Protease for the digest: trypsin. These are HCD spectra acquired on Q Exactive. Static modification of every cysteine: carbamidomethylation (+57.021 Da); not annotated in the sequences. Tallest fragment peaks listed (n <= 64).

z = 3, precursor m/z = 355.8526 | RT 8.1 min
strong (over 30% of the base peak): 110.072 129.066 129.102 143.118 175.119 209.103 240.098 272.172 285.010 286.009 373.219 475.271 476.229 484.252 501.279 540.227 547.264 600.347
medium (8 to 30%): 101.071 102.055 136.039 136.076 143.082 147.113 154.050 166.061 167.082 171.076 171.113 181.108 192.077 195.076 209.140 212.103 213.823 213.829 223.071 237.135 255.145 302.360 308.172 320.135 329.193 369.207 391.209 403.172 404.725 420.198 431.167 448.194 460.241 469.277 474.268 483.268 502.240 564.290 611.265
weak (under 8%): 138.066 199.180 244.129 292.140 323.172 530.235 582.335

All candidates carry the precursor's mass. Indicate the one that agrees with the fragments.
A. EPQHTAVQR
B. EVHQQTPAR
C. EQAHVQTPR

(C)

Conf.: 99%
Peaks accounted for:
272.172 → y(2)
110.072 → immonium H
209.103 → int(AH)
600.347 → y(5)
501.279 → y(4)
175.119 → y(1)
547.264 → b(5)-H2O
240.098 → b(2)-H2O
373.219 → y(3)
484.252 → y(4)-NH3
369.207 → y(6) 2+
460.241 → y(8)-NH3 2+
308.172 → int(AHV)
448.194 → b(4)-H2O
483.268 → y(4)-H2O
255.145 → y(2)-NH3
102.055 → a(1)
101.071 → immonium Q
181.108 → int(AH-CO)
404.725 → y(7) 2+
237.135 → int(HV)
209.140 → int(HV-CO)
582.335 → y(5)-H2O